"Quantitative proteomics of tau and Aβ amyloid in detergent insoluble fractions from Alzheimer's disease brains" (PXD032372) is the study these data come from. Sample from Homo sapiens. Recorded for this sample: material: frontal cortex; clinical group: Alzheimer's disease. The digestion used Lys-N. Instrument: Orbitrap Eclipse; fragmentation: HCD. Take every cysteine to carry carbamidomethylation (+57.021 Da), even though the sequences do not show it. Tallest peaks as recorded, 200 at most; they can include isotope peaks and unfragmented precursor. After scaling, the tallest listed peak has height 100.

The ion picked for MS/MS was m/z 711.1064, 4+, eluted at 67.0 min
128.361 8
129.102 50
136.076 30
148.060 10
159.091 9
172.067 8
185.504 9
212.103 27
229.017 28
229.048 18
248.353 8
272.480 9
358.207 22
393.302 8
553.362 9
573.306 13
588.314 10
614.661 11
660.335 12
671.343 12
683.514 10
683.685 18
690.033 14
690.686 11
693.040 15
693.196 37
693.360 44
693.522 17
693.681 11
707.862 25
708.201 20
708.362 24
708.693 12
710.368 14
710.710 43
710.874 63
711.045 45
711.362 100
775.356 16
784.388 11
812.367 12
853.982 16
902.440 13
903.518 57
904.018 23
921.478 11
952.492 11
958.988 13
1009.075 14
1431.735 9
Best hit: KFCGTFAILHVRDVTTGYDSSQPNK - 90%
Elemental formula: C125H193N35O39S; Mass error: +1.7 ppm; Explained intensity: 21%; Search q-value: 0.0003
Identified fragments:
y3 +PNK 358.207
y5 +SQ 573.306
y6 +S 660.335
y7 +D 775.356
y14^2 784.388
y16^2 +HV 902.440
y17^2 +L 958.988
b7 812.367
b10^2 +ILH 588.314
b17^2 952.492
y1-18 129.102
Imm-Y 136.076